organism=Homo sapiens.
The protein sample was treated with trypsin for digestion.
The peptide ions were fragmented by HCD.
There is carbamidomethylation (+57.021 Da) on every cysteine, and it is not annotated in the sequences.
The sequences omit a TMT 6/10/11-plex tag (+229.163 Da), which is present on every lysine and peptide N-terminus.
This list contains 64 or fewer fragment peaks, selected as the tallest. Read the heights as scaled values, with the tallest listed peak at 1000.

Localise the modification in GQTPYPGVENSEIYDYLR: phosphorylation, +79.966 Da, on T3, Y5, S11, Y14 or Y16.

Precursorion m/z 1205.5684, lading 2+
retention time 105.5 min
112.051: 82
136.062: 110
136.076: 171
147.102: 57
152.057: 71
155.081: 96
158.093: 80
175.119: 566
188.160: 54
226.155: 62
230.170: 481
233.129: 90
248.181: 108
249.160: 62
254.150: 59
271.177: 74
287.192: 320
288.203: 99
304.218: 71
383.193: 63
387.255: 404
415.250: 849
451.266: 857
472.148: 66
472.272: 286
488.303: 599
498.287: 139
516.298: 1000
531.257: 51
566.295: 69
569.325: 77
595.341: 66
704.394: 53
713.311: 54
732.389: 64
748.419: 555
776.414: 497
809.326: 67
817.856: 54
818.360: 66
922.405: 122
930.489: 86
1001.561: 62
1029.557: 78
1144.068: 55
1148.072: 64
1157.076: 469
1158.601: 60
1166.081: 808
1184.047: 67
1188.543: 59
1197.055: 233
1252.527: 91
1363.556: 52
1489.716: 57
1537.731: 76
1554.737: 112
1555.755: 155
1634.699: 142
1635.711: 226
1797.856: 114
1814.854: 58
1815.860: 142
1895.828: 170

Compatible with y3 at 451.266 and y4 at 566.295: Y14. Not compatible: Y16. What is seen for y5 at 809.326 and y6 at 922.405 fits Y14 and does not fit S11. Y14 accounts for b5 at 776.414, y6 at 922.405 and y13 at 1634.699, which Y5 cannot do. The modified site is Y14, giving GQTPYPGVENSEIY[Phospho]DYLR.

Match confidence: 0.99
Assigned peaks: {"b3": 516.298, "y3": 451.266, "b2": 415.250, "a3": 488.303, "y1": 175.119, "a5": 748.419, "b5": 776.414, "cleaved tag": 230.170, "a2": 387.255, "b1": 287.192, "precursor-NH3²⁺": 1197.055, "y13+i": 1635.711, "Y immonium": 136.076, "y13": 1634.699, "b3-H2O": 498.287, "y6": 922.405, "y2": 288.203, "internal PG": 155.081, "y9": 1252.527, "b7": 930.489, "y1-NH3": 158.093, "b8": 1029.557, "y2-NH3": 271.177, "y4": 566.295, "y5": 809.326, "internal IY[Phospho]D": 472.148, "b4-H2O": 595.341, "y13²⁺+i": 818.360, "internal PGVE": 383.193, "a8": 1001.561, "b9": 1158.601, "internal PGV": 254.150, "y13²⁺": 817.856, "y10-H2O": 1363.556}